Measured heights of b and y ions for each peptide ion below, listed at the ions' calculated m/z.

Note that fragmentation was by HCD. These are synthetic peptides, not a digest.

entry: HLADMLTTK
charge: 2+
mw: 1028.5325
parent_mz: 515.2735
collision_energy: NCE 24
x: [147.113,248.160,251.150,322.187,349.208,437.214,462.292,568.255,593.333,681.339,708.360,779.397,782.387,883.434,892.481]
height: [90,120,719,40,80,120,10,40,150,80,90,999,80,60,480]
assignment: ["y1","y2","b2","b3","y3","b4","y4","b5","y5","b6","y6","y7","b7","b8","y8"]

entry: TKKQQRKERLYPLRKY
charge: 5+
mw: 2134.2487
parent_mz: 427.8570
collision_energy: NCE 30
x: [182.081,230.150,310.176,338.711,395.239,413.240,432.933,466.277,487.288,519.639,550.658,579.361,593.344,636.043,676.414]
height: [106,106,21,64,64,64,42,149,149,42,149,64,999,404,149]
assignment: ["y1","b2","y2","y5²⁺","b9³⁺","y9³⁺","b10³⁺","y3","b11³⁺","b12³⁺","y12³⁺","y4","y13³⁺","y14³⁺","y5"]

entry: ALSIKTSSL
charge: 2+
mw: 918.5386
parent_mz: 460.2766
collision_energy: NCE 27
x: [132.102,185.128,219.134,272.160,407.214,424.758,535.309,648.393,701.419,735.425,788.451,848.509]
height: [80,310,50,50,20,20,260,120,10,999,40,20]
assignment: ["y1","b2","y2","b3","y4","y8²⁺","y5","y6","b7","y7","b8","y8"]

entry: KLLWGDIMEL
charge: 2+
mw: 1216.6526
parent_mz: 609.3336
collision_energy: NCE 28
x: [132.102,242.186,261.145,355.270,392.185,541.350,598.371,713.398,826.482,863.397,957.523,1086.565]
height: [470,20,120,130,70,120,50,200,839,50,999,629]
assignment: ["y1","b2","y2","b3","y3","b4","b5","b6","b7","y7","b8","b9"]

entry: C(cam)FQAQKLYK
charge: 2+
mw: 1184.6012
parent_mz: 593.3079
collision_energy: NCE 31
x: [147.113,308.106,310.176,382.181,423.260,436.165,438.723,439.758,507.202,513.293,520.255,551.355,635.261,679.414,750.451,763.356,876.440,878.509,1025.578,1039.503]
height: [649,609,689,20,290,500,20,80,190,220,20,300,160,250,999,80,410,999,170,180]
assignment: ["y1","b2","y2","b6²⁺","y3","b3","b7²⁺","y7²⁺","b4","y8²⁺","b8²⁺","y4","b5","y5","y6","b6","b7","y7","y8","b8"]

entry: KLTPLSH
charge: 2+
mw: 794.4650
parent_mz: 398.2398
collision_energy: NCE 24
x: [156.077,242.186,243.109,343.234,453.246,554.293,640.403,667.377]
height: [450,200,250,150,699,999,200,549]
assignment: ["y1","b2","y2","b3","y4","y5","b6","y6"]

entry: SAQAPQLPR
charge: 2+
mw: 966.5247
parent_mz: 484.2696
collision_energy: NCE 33
x: [159.076,175.119,272.172,287.135,305.687,358.172,385.256,513.314,610.367,681.404,809.463]
height: [130,30,110,180,190,70,50,50,999,430,150]
assignment: ["b2","y1","y2","b3","y5²⁺","b4","y3","y4","y5","y6","y7"]

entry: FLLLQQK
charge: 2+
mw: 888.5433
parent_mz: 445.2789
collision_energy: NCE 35
x: [147.113,261.160,275.171,374.244,403.230,516.314,629.398,742.482]
height: [210,500,380,60,220,529,999,240]
assignment: ["y1","b2","y2","b3","y3","y4","y5","y6"]

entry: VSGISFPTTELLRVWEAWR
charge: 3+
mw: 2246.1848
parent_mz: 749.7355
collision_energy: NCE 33
x: [175.119,187.108,244.129,357.213,361.198,432.235,444.245,561.278,614.851,679.372,729.896,747.357,780.420,828.946,846.426,902.481,945.997,1002.527,1031.049,1074.565]
height: [130,140,140,30,20,130,10,20,60,20,30,30,60,959,40,320,999,70,270,210]
assignment: ["y1","b2","b3","b4","y2","y3","b5","y4","y9²⁺","y10²⁺","y11²⁺","y5","y12²⁺","y13²⁺","y6","y14²⁺","y15²⁺","y7","y17²⁺","y18²⁺"]

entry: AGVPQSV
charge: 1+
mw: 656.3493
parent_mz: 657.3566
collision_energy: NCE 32
x: [118.086,228.134,325.187,333.177,430.230,453.246,529.298,540.278]
height: [10,20,20,50,999,30,20,20]
assignment: ["y1","b3","b4","y3","y4","b5","y5","b6"]

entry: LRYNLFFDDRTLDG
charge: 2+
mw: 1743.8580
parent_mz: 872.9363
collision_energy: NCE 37
x: [191.066,270.192,547.299,561.299,660.383,676.326,777.907,791.353,807.451,816.394,835.420,938.421,954.520,1069.547,1085.490,1184.573,1198.574,1312.617,1475.680]
height: [67,243,243,338,297,932,999,122,405,122,391,270,243,904,270,243,122,135,203]
assignment: ["y2","b2","b4","y5","b5","y6","b12²⁺","y7","b6","y13²⁺","b13²⁺","y8","b7","b8","y9","b9","y10","y11","y12"]

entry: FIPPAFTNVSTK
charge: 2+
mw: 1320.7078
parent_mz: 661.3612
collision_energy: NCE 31
x: [147.113,248.160,261.160,335.193,482.759,531.285,649.352,796.420,867.457,964.510,1061.563]
height: [40,20,30,20,220,999,20,60,60,140,110]
assignment: ["y1","y2","b2","y3","y9²⁺","y10²⁺","y6","y7","y8","y9","y10"]

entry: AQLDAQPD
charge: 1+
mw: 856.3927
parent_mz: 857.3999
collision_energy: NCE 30
x: [200.103,231.098,313.187,428.214,499.251,627.310]
height: [999,549,280,739,519,240]
assignment: ["b2","y2","b3","b4","b5","b6"]